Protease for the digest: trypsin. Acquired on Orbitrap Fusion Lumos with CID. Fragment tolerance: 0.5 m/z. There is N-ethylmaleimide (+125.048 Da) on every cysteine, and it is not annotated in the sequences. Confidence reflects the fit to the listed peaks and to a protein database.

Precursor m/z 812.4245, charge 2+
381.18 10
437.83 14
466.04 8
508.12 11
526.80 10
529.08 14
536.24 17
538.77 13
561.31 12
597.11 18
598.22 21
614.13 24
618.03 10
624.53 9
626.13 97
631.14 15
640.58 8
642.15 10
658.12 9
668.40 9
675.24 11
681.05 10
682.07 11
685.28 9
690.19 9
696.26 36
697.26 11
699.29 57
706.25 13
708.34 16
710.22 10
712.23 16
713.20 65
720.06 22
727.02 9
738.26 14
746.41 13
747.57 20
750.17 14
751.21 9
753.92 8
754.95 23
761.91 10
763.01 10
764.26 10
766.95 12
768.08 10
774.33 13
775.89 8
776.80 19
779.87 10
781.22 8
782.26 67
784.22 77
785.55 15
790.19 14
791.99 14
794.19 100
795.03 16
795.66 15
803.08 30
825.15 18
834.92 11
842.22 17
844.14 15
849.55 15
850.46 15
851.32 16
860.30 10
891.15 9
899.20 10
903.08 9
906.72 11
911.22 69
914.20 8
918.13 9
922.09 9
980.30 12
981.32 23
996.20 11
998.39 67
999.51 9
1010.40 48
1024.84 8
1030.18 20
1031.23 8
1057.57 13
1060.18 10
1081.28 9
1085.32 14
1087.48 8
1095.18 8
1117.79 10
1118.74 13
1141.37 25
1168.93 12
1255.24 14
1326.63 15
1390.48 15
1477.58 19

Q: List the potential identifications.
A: ALLANMVEGVSTGFSK (99%)

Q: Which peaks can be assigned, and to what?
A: y6+ at 626.13 | y9+ at 911.22 | b10+ at 998.39 | y8+ at 782.26 | b7+ at 713.20 | y10+ at 1010.40 | b7-NH3+ at 696.26 | precursor-H2O++ at 803.08 | y11+ at 1141.37 | b6+ at 614.13 | b10-NH3+ at 981.32 | b15+ at 1477.58 | y15++ at 776.80 | b6-NH3+ at 597.11 | b8+ at 842.22 | b14+ at 1390.48 | b11+ at 1085.32 | b7-NH3+ iso1 at 697.26 | y8-H2O+ at 764.26 | b9+ at 899.20 | y3+ at 381.18 | b10+ iso1 at 999.51 | a7+ at 685.28 | b5-NH3+ at 466.04

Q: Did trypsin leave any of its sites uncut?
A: There are none.